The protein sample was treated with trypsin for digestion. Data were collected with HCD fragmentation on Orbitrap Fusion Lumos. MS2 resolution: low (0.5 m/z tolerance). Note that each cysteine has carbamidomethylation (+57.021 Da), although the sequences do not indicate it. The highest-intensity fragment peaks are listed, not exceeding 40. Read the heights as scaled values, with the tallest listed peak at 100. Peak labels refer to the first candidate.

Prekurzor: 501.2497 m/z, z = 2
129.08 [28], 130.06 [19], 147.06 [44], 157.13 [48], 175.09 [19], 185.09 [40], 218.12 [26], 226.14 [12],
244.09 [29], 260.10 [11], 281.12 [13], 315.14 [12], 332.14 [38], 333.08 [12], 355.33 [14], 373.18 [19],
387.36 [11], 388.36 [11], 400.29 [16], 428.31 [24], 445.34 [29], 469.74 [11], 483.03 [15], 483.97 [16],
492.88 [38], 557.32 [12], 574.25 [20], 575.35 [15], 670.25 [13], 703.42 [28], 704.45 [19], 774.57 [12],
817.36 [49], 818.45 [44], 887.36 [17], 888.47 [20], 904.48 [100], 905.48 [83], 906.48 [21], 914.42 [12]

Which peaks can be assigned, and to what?
y1-H2O 129.08, y1 147.06, a2 157.13, b2 185.09, y2 218.12, b3-H2O 281.12, y3-NH3 315.14, y3 332.14, b4 or y4-NH3 428.31, y4 445.34, y5-NH3 or b5 557.32, y5 574.25, b6 670.25, y6 703.42, y7 817.36, y8-NH3 887.36, y8 904.48

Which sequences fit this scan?
PSNEELNAK
Est. probability: 99%
Lower-ranked matches: none close